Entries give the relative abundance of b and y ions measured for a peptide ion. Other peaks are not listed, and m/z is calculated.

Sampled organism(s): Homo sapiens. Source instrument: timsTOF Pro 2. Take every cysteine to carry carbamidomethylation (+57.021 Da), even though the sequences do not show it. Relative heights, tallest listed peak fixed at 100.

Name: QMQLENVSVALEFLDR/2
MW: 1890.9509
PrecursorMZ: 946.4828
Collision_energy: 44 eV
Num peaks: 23
260.106 30 b2
388.165 30 b3
403.230 19 y3
501.249 39 b4
550.298 41 y4
630.292 48 b5
679.341 65 y5
744.334 26 b6
792.425 51 y6
843.403 31 b7
863.462 100 y7
930.435 15 b8
962.531 18 y8
1029.503 12 b9
1049.563 94 y9
1100.541 19 b10
1148.631 14 y10
1213.625 5 b11
1262.674 23 y11
1342.667 19 b12
1391.717 6 y12
1504.801 4 y13
1632.859 13 y14

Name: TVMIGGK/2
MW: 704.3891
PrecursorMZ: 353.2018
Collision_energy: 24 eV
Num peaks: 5
201.123 67 b2
261.156 47 y3
374.240 58 y4
505.280 100 y5
604.349 72 y6

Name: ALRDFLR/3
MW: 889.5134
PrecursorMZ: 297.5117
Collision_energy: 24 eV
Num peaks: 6
288.203 40 y2
353.703 66 y5^2+
410.245 48 y6^2+
435.271 25 y3
456.257 27 b4
550.298 100 y4

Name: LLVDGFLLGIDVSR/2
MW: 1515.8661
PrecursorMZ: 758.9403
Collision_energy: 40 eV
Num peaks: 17
326.244 40 b3
441.271 18 b4
476.246 42 y4
498.292 27 b5
589.330 42 y5
645.361 27 b6
646.352 90 y6
758.445 26 b7
759.436 100 y7
871.529 26 b8
872.520 81 y8
928.550 27 b9
1019.588 25 y9
1041.634 30 b10
1076.610 87 y10
1191.637 18 y11
1290.705 22 y12

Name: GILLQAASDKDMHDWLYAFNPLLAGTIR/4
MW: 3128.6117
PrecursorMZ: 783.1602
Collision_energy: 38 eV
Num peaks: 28
284.197 19 b3
389.251 11 y3
397.281 9 b4
420.769 9 y8^2+
446.272 14 y4
477.790 8 y9^2+
517.309 12 y5
596.377 10 b6
630.393 100 y6
667.414 6 b7
690.851 13 b13^2+
743.477 20 y7
748.364 12 b14^2+
840.530 30 y8
841.404 5 b15^2+
869.473 11 b9
897.946 20 b16^2+
954.573 6 y9
979.477 8 b17^2+
1014.996 17 b18^2+
1088.530 15 b19^2+
1112.595 8 b11
1145.552 7 b20^2+
1172.679 8 y11
1243.635 6 b12
1250.620 9 b22^2+
1307.162 8 b23^2+
1335.742 5 y12

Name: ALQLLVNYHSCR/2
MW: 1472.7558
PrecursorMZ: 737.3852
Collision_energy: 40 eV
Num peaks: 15
313.187 100 b3
422.182 67 y3
426.271 62 b4
539.355 31 b5
559.241 39 y4
638.424 67 b6
722.304 24 y5
836.347 80 y6
915.530 36 b8
935.415 57 y7
1048.499 11 y8
1052.589 31 b9
1161.583 20 y9
1289.642 18 y10
1402.726 5 y11

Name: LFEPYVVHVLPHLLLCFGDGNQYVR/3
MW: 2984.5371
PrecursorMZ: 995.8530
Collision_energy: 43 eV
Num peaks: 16
716.393 100 b12^2+
736.374 64 y6
749.387 77 b6
772.935 74 b13^2+
829.477 43 b14^2+
886.019 57 b15^2+
894.946 54 y15^2+
966.034 65 b16^2+
1055.490 51 y9
1068.079 63 b18^2+
1069.552 96 y18^2+
1119.086 59 y19^2+
1168.620 66 y20^2+
1197.667 37 b10
1298.678 45 y22^2+
1554.773 8 y13

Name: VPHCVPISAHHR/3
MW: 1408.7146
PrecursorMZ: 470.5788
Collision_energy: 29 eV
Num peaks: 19
260.641 43 y4^2+
297.147 76 b5^2+
312.178 41 y2
334.187 45 b3
345.673 53 b6^2+
409.225 54 y7^2+
449.237 50 y3
494.218 50 b4
520.274 35 y4
538.775 48 y9^2+
593.286 58 b5
607.304 97 y10^2+
607.306 44 y5
720.390 9 y6
803.423 36 b7
817.443 100 y7
890.455 17 b8
916.511 42 y8
1076.542 28 y9

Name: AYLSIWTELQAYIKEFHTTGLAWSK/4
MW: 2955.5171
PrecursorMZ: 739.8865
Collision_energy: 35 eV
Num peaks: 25
348.192 44 b3
420.224 10 y3
435.224 40 b4
491.261 51 y4
574.298 41 y10^2+
661.367 60 y6
702.867 30 y12^2+
734.387 30 b6
759.409 48 y13^2+
762.414 22 y7
835.435 12 b7
840.941 27 y14^2+
840.953 26 b14^2+
863.462 57 y8
876.459 39 y15^2+
940.489 61 y16^2+
964.477 4 b8
997.031 56 y17^2+
1000.521 48 y9
1061.552 52 y18^2+
1112.076 100 y19^2+
1147.589 22 y10
1205.115 22 y20^2+
1205.620 45 b10
1276.632 24 y11

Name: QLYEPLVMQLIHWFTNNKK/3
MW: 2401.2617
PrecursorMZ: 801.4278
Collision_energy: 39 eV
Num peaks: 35
242.150 23 b2
275.208 9 y2
389.251 13 y3
405.213 25 b3
469.248 28 y7^2+
503.294 20 y4
534.256 16 b4
537.778 25 y8^2+
594.320 28 y9^2+
604.341 13 y5
631.309 34 b5
650.862 23 y10^2+
714.891 19 y11^2+
733.397 22 b12^2+
744.393 27 b6
751.410 25 y6
780.411 42 y12^2+
826.437 23 b13^2+
829.945 22 y13^2+
843.461 20 b7
886.487 25 y14^2+
935.014 100 y15^2+
937.489 22 y7
974.502 16 b8
999.535 17 y16^2+
1074.548 29 y8
1081.067 37 y17^2+
1102.560 12 b9
1128.585 9 b18^2+
1137.609 19 y18^2+
1187.632 18 y9
1300.716 14 y10
1428.775 12 y11
1559.815 21 y12
1651.866 2 b13

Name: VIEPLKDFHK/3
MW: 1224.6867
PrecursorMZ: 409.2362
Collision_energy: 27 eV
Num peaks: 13
284.172 33 y2
394.227 38 y6^2+
431.240 21 y3
442.753 100 y7^2+
507.274 64 y8^2+
546.267 28 y4
563.816 35 y9^2+
674.362 32 y5
680.434 24 b6
787.446 15 y6
795.461 3 b7
884.499 66 y7
1013.541 26 y8

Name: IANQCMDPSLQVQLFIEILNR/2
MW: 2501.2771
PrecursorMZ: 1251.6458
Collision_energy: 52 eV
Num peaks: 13
289.162 52 y2
402.246 53 y3
515.330 100 y4
644.373 67 y5
757.457 73 y6
833.328 68 b7
904.525 49 y7
1017.413 62 b9
1017.609 42 y8
1145.668 66 y9
1357.624 9 b12
1372.795 20 y11
1669.964 47 y14